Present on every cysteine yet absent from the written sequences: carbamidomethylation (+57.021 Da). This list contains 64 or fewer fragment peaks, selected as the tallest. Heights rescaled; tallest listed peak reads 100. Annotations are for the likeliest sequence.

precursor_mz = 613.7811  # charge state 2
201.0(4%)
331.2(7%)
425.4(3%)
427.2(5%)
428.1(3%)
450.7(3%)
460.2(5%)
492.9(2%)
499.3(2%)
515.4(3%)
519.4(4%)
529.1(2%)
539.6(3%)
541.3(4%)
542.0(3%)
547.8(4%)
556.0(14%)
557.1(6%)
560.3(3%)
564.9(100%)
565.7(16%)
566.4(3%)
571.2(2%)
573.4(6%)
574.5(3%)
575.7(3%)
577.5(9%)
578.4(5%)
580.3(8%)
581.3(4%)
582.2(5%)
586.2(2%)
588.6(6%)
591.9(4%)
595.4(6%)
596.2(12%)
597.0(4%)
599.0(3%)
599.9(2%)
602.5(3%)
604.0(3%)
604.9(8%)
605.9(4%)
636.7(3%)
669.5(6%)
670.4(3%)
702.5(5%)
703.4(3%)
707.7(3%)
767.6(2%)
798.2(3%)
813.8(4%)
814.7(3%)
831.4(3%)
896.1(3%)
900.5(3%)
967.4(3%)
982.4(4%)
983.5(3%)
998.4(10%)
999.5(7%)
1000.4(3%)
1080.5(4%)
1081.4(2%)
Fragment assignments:
201.0  a2
331.2  y3
427.2  b4-H3PO4
460.2  y4
564.9  precursor-H3PO4(2+)
604.9  precursor-H2O(2+)
798.2  b7-H3PO4
831.4  y7
900.5  y8-H3PO4
967.4  b8
982.4  b9-H3PO4
983.5  b9-H3PO4 13C
998.4  y8
999.5  y8 13C
1080.5  b9
1081.4  b9 13C
Putative IDs:
1. DLS(ph)EELEALK (very strong, 99%)
Modified residues: phosphorylation on S3
Formula: C49H84N11O23P
Calculated monoisotopic mass: 1225.5479 Da
Mass error: -0.2 ppm
Explained intensity: 45%
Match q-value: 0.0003
Source protein: Myosin-10 (Myh10, Q61879)
Location: 1143-1152
Taxon: Mus musculus
Neutral mass: 1225.548 Da

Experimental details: The biological material was derived from Mus musculus. The proteins were cleaved with trypsin. Instrument: LTQ Orbitrap Elite, CID. Fragment tolerance: 0.5 m/z.